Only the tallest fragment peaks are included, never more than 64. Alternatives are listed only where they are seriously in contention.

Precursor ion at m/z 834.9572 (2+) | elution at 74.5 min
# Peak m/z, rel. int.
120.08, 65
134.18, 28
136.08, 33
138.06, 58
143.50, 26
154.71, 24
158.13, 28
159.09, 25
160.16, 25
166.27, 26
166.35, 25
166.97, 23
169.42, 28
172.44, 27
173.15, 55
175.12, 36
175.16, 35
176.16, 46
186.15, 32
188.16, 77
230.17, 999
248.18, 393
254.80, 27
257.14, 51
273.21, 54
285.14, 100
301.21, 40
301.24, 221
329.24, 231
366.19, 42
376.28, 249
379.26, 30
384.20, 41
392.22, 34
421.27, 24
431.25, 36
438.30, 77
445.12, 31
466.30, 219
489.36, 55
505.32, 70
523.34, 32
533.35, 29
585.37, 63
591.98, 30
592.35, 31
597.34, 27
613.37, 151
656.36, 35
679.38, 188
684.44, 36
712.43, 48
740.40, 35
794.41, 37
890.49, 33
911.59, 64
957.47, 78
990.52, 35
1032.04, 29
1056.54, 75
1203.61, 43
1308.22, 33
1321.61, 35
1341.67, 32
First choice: [+229.1629]-VHFVYDSSEK[+229.1629] (prob. 0.99)
Modifications: a TMT 6/10/11-plex tag on the N-terminus and a TMT 6/10/11-plex tag on K10; Calculated monoisotopic mass: 1667.8925 Da; Error: +4.4 ppm; Share of listed intensity explained: 60%; Cleavages seen: 9 of 9; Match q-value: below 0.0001; From protein: Lysosome-associated membrane glycoprotein 5 (Lamp5, Q9D387); Location: 141-150; Observed mass: 1667.900 Da; Stretches of unproven order: none
Ions assigned: 376.28 y1 +K[+229.1629], 505.32 y2 +E, 592.35 y3 +S, 679.38 y4 +S, 794.41 y5 +D, 957.47 y6 +Y, 1056.54 y7 +V, 1203.61 y8 +F, 329.24 b1 +[+229.1629]-V, 466.30 b2 +H, 613.37 b3 +F, 712.43 b4 +V, 990.52 b6 +YD, 301.24 a1, 438.30 a2, 585.37 a3, 684.44 a4, 384.20 int(HFV), 120.08 imm. F, 136.08 imm. Y, 230.17 intact tag

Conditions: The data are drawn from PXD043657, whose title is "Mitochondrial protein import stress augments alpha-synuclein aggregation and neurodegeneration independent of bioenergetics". Organism(s): Mus musculus. Recorded for this sample: material: spinal cord, Triton X-100 insoluble fraction; extract: 0.5% Triton X-100 insoluble fraction. Protein cleavage by trypsin. The mass spectrometer was Orbitrap Fusion Lumos.